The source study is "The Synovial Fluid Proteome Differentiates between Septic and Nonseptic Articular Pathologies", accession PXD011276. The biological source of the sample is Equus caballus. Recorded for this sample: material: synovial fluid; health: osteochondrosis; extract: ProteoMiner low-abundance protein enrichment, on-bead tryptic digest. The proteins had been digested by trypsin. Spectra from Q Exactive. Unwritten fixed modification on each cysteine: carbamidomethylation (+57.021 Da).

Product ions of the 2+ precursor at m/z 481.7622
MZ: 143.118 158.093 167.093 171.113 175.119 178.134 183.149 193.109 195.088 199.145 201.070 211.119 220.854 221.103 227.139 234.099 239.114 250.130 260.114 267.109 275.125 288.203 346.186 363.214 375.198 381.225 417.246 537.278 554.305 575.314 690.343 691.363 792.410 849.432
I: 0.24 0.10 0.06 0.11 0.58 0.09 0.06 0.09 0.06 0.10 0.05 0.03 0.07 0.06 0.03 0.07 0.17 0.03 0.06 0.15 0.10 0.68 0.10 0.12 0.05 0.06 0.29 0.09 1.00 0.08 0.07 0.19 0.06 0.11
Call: LGTHHELR (confident, 99%)
Elemental formula: C41H67N15O12; Mass error: +0.5 ppm; Intensity explained: 78%; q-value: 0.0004; From protein: Plasminogen (PLG, P80010); Taxon: Equus caballus; Order not shown by the fragments: none
Fragment annotation:
a2: 143.118
y1-NH3: 158.093
b2: 171.113
y1: 175.119
internal TH-CO: 211.119
internal TH-H2O: 221.103
internal TH: 239.114
internal HE: 267.109
internal HH: 275.125
y2: 288.203
y5++: 346.186
y3: 417.246
y4-NH3: 537.278
y4: 554.305
y5: 691.363
y6: 792.410
y7: 849.432